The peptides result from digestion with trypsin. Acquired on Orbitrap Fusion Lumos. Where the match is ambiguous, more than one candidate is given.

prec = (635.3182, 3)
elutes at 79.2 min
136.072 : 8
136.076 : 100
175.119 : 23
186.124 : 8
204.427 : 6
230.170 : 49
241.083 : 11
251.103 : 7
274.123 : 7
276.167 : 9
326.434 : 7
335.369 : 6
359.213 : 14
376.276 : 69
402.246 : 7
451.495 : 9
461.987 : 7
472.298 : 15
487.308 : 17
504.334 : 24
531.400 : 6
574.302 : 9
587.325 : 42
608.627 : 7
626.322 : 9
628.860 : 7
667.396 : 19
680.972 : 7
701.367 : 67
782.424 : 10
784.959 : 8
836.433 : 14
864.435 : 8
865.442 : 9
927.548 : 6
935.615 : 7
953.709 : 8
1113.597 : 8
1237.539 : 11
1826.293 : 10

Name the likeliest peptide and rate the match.
(+229.16)-EIDNYEEDYQK(+229.16) [99%]

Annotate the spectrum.
136.076 imm. Y, 230.170 intact tag, 359.213 b1, 376.276 y1, 472.298 b2, 487.308 y2-17, 504.334 y2, 587.325 b3, 667.396 y3, 701.367 b4, 782.424 y4, 836.433 a5, 864.435 b5, 865.442 b5 13C, 1237.539 b8

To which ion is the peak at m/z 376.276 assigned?
m/z 376.276: y1, the last residue (K), charge 1+.

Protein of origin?
Spectrin beta chain, non-erythrocytic 1 (Sptbn1, Q62261), residues 1110 to 1120.

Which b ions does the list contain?
b1, b2, b3, b4, b5 and b8.